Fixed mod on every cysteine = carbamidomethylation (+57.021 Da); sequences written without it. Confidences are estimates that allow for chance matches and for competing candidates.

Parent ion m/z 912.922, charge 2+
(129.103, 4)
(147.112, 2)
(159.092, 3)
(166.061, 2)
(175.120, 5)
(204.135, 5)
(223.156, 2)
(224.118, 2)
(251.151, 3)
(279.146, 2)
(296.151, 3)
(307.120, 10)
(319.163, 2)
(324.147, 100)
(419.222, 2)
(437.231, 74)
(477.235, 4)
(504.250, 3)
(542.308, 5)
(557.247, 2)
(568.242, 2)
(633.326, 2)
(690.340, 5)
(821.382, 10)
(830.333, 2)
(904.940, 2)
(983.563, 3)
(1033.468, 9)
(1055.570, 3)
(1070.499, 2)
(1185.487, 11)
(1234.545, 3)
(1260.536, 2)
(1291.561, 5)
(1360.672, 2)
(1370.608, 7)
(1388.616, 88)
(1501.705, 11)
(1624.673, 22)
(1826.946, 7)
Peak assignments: 147.112: y1 +K, 204.135: y2 +G, 319.163: y3 +D, 477.235: y5 +SA, 633.326: y7 +GV, 690.340: y8 +G, 821.382: y9 +M, 1033.468: y11 +PD, 1234.545: y14 +GGS, 1291.561: y15 +G, 1388.616: y16 +P, 1501.705: y17 +I, 324.147: b2 +WH, 437.231: b3 +I, 129.103: y1-H2O, 1370.608: y16-H2O, 419.222: b3-H2O, 296.151: a2, 223.156: internal HI-CO, 251.151: internal HI, 159.092: Imm-W
Potential peptides:
1. WHIPGGGSPDMGGVSADGK 99%
Modified residues: none
Chemical formula: C78H117N23O26S
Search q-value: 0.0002
Precursor neutral mass: 1823.829 Da

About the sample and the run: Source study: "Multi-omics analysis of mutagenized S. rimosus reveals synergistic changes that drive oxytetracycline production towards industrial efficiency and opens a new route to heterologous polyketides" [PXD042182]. Organism of origin: Streptomyces rimosus subsp. rimosus. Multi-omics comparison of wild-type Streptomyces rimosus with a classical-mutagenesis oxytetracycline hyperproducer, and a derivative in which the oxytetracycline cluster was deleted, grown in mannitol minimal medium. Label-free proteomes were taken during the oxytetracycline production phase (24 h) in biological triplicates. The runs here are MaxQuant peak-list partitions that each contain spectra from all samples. Sample details: material: cells. Digested with trypsin. The instrument in this experiment was Q Exactive HF. Where isotope peaks gave a fragment's charge, it was converted to its singly charged m/z.